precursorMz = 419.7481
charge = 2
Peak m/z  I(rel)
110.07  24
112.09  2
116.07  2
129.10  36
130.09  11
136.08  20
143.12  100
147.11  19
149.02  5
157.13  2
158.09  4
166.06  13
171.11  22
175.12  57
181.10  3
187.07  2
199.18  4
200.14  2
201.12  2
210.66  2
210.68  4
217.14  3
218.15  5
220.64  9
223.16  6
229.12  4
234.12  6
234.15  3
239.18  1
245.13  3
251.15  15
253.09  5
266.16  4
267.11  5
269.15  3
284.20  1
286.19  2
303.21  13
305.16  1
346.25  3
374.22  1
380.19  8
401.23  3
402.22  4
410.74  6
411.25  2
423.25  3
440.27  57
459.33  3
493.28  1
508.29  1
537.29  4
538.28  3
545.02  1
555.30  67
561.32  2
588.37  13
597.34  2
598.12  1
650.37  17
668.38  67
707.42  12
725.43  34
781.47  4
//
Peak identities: 110.07: imm H, 112.09: imm R-NH3, 143.12: a2, 158.09: y1-NH3, 171.11: b2, 175.12: y1, 201.12: int(ID-CO), 229.12: int(ID), 253.09: int(DH), 266.16: int(HK), 269.15: y4-H2O 2+, 284.20: b3, 286.19: y2-NH3, 303.21: y2, 410.74: precursor-H2O 2+, 423.25: y3-NH3, 440.27: y3, 537.29: y4-H2O, 538.28: y4-NH3, 555.30: y4, 650.37: y5-H2O, 668.38: y5, 781.47: y6
Likeliest peptide: GLIDHKR
Estimated probability: 0.99
PTMs: none
Mass error: -0.5 ppm
Intensity explained: 63%
Backbone bonds with an ion: 6 of 6
Protein: Ribose import ATP-binding protein RbsA (rbsA, P36947)
Residues: 362-368
Organism: Bacillus subtilis
Neutral mass: 837.482 Da
Residues whose order the peaks leave open: none

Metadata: The origin of the sample is Bacillus subtilis subsp. subtilis str. 168. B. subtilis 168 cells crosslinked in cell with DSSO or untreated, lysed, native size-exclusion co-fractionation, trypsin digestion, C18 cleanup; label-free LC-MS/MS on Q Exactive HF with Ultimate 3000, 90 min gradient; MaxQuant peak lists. Experimental condition: strain: 168. Digestion enzyme: trypsin.